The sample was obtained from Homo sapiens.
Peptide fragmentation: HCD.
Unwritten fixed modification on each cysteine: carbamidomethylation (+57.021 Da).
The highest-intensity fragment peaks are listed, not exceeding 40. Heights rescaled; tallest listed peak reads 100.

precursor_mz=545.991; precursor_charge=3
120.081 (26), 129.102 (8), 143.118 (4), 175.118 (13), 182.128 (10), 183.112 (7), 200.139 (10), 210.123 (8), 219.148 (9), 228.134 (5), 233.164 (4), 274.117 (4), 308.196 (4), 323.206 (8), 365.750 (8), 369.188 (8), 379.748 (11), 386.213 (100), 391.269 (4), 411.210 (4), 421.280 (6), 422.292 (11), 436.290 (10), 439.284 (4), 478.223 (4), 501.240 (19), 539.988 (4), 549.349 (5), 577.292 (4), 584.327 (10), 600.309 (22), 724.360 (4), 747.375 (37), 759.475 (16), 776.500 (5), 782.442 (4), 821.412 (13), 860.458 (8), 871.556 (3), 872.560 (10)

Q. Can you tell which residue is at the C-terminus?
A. Arginine [R].

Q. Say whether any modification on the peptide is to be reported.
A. No, none.

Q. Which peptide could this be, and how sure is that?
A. QVIKPPLIFVDPNR (confidence 99%)

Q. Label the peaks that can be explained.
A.
175.118 → y1
386.213 → y3
501.240 → y4
600.309 → y5
747.375 → y6
860.458 → y7
584.327 → y10++
228.134 → b2
776.500 → b7
369.188 → y3-NH3
210.123 → b2-H2O
323.206 → b3-H2O
759.475 → b7-NH3
379.748 → b7-H2O++
872.560 → b8-NH3
436.290 → b8-H2O++
200.139 → a2
539.988 → prec-H2O+++
308.196 → internal-PPL
421.280 → internal-PPLI
120.081 → imm F

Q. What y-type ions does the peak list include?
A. y1, y3, y4, y5, y6, y7 and y10.